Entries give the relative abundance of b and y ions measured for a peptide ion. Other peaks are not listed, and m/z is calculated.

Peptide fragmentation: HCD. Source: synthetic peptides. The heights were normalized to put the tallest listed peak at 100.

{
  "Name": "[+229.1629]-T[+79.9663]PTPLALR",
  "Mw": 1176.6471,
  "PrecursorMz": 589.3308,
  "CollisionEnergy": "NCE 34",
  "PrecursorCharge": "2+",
  "mass": [175.119,288.203,359.240,411.184,569.377,609.285,670.425,767.477,819.422,890.459,1003.543],
  "abundance": [31,3,4,69,18,2,5,100,3,5,2],
  "annotation": ["y1+","y2+","y3+","b1+","y5+","b3+","y6+","y7+","b5+","b6+","b7+"]
}

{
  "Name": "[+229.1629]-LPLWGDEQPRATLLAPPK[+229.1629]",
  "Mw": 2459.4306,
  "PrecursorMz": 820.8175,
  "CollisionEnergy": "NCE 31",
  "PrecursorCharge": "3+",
  "mass": [285.694,343.254,376.276,440.307,473.328,553.391,570.381,641.418,646.916,710.945,739.470,746.909,754.502,775.467,832.980,853.975,861.491,910.517,911.519,946.036,954.531,1011.073,1039.671,1040.561,1059.599,1168.620,1292.825],
  "abundance": [4,52,9,1,5,4,28,8,4,12,3,1,3,37,1,3,9,5,18,12,8,3,1,5,100,6,1],
  "annotation": ["y3++","b1+","y1+","b2+","y2+","b3+","y3+","y4+","y10++","y11++","b4+","b11++","y5+","y12++","y13++","b13++","y14++","b14++","b6+","b15++","y15++","y16++","y8+","b7+","y17++","b8+","y10+"]
}

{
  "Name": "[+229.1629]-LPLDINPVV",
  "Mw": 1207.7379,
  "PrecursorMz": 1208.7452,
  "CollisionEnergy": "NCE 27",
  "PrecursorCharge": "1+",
  "mass": [314.207,343.254,428.250,440.307,553.391,668.418,781.502,866.498,895.545,992.598,1091.666],
  "abundance": [5,30,6,2,10,67,51,45,100,6,25],
  "annotation": ["y3+","b1+","y4+","b2+","b3+","b4+","b5+","y8+","b6+","b7+","b8+"]
}

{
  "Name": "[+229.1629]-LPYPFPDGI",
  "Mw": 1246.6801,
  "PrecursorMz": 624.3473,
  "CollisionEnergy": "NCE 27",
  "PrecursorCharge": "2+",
  "mass": [189.123,304.150,343.254,401.203,440.307,548.271,603.370,645.324,700.423,847.492,1059.571,1116.593],
  "abundance": [4,3,12,87,1,2,37,9,1,100,3,3],
  "annotation": ["y2+","y3+","b1+","y4+","b2+","y5+","b3+","y6+","b4+","b5+","b7+","b8+"]
}

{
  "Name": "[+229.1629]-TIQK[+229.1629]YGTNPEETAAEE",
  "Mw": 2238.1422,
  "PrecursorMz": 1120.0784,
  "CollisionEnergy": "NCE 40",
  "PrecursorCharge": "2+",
  "mass": [148.060,277.103,331.218,444.302,572.361,682.901,731.427,795.948,860.470,910.993,929.618,946.512,1092.682,1149.703,1250.751,1364.794],
  "abundance": [4,2,35,20,22,100,12,43,35,14,14,2,8,7,3,10],
  "annotation": ["y1+","y2+","b1+","b2+","b3+","b8++","b9++","b10++","b11++","b12++","b4+","b13++","b5+","b6+","b7+","b8+"]
}

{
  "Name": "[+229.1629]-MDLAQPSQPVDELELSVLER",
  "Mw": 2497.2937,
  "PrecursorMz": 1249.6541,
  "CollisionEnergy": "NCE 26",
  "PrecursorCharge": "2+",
  "mass": [175.119,304.162,361.211,417.246,476.238,516.314,589.322,603.346,660.359,716.430,788.417,845.473,855.949,885.470,919.978,958.557,972.502,1069.552,1087.599,1100.561,1202.626,1296.682,1301.695,1398.747,1411.709,1526.806,1613.838,1710.891,1782.878,1838.949,1895.962,1909.987],
  "abundance": [8,2,4,3,22,2,11,7,24,7,100,3,2,2,1,5,5,2,31,28,7,5,1,32,22,4,4,73,4,6,3,5],
  "annotation": ["y1+","y2+","b1+","y3+","b2+","y4+","b3+","y5+","b4+","y6+","b5+","y7+","y15++","b6+","y16++","y8+","b7+","y19++","y9+","b8+","y10+","b10+","y11+","y12+","b11+","y13+","y14+","y15+","b14+","y16+","b15+","y17+"]
}

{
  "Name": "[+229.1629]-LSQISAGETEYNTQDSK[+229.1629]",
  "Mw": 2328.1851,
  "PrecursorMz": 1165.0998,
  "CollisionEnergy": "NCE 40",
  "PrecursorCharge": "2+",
  "mass": [343.254,376.276,430.286,463.308,558.345,578.335,671.429,706.393,758.461,807.441,829.498,886.520,921.484,1015.562,1084.547,1245.652,1314.637,1500.702],
  "abundance": [65,48,52,95,100,27,41,11,34,21,17,16,16,16,11,11,8,8],
  "annotation": ["b1+","y1+","b2+","y2+","b3+","y3+","b4+","y4+","b5+","y5+","b6+","b7+","y6+","b8+","y7+","b10+","y9+","y11+"]
}

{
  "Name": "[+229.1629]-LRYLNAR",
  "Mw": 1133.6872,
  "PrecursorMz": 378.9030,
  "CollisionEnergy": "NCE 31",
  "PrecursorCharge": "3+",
  "mass": [175.119,237.145,246.156,250.181,318.677,331.713,343.254,360.199,388.255,396.727,445.276,473.283,480.795,499.355,636.346,889.546],
  "abundance": [61,3,26,58,2,11,23,100,15,6,60,49,30,1,36,4],
  "annotation": ["y1+","y4++","y2+","b2++","y5++","b3++","b1+","y3+","b4++","y6++","b5++","y4+","b6++","b2+","y5+","b5+"]
}

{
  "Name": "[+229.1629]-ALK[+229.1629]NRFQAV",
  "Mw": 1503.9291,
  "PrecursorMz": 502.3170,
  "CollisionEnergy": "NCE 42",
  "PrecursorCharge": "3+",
  "mass": [118.086,189.123,301.207,317.182,386.278,414.291,443.300,521.350,546.330,594.885,602.872,620.352,658.914,734.394,1091.652],
  "abundance": [31,18,58,3,100,23,50,5,6,35,19,6,8,10,8],
  "annotation": ["y1+","y2+","b1+","y3+","b3++","b2+","b4++","b5++","y7++","b6++","y8++","y5+","b7++","y6+","y7+"]
}

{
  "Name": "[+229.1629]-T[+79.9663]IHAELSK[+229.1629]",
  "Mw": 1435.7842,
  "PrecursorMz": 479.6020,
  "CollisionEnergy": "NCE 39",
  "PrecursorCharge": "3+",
  "mass": [232.158,331.167,366.686,376.276,411.184,431.207,457.269,463.308,524.268,576.392,661.327,705.434,776.472],
  "abundance": [2,100,22,40,20,20,6,98,7,53,5,29,20],
  "annotation": ["y2++","b3++","b4++","y1+","b1+","b5++","y6++","y2+","b2+","y3+","b3+","y4+","y5+"]
}

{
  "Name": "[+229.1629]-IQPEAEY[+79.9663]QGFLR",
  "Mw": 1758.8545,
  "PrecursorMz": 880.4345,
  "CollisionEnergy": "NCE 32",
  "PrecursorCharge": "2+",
  "mass": [175.119,288.203,343.254,435.271,471.313,492.293,568.366,620.352,645.282,697.408,768.445,863.381,897.488,992.424,1063.461,1140.518,1268.576,1289.556,1325.598,1417.615,1472.666,1585.750],
  "abundance": [36,9,79,5,100,7,2,3,1,14,6,11,11,3,8,3,3,32,3,1,3,5],
  "annotation": ["y1+","y2+","b1+","y3+","b2+","y4+","b3+","y5+","y10++","b4+","b5+","y6+","b6+","y7+","y8+","b7+","b8+","y10+","b9+","y11+","b10+","b11+"]
}

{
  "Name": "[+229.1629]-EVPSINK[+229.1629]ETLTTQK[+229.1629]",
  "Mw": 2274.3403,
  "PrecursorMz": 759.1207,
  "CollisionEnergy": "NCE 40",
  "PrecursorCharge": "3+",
  "mass": [359.213,376.276,458.281,504.334,555.334,605.382,613.879,642.366,678.400,703.935,706.430,728.924,755.450,760.956,785.466,817.498,819.514,835.990,861.014,869.493,886.514,909.540,920.561,950.543,959.075,1049.604],
  "abundance": [100,25,51,13,3,17,3,13,11,2,24,8,5,6,4,3,9,3,3,5,6,28,14,3,7,9],
  "annotation": ["b1+","y1+","b2+","y2+","b3+","y3+","b7++","b4+","b8++","y8++","y4+","b9++","b5+","y9++","b10++","y10++","y5+","b11++","y11++","b6+","b12++","y12++","y6+","b13++","y13++","y7+"]
}